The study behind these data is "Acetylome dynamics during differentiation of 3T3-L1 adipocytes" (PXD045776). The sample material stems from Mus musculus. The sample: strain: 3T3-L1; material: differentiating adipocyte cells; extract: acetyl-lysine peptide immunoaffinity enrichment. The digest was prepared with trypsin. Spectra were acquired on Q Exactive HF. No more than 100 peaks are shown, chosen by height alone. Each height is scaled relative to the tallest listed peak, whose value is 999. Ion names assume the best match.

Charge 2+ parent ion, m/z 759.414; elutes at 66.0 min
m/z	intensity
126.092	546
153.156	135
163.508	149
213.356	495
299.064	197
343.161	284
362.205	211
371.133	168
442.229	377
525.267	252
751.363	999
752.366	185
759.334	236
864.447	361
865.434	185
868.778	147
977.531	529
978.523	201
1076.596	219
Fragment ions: imm K(ac)-17 at 126.092; int GDK(ac) at 343.161; y4 at 362.205; b4 at 442.229; y5 at 525.267; y7 at 751.363; y7+i at 752.366; y8 at 864.447; y9 at 977.531; y10 at 1076.596
Likeliest peptide: VGDK(ac)VLLPEYGGTK
Confidence: 90%
Mods: acetylation on K4; Elemental formula: C69H112N16O22; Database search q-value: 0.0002; Stretches of unproven order: V1-K4, P8-E9, G11-K14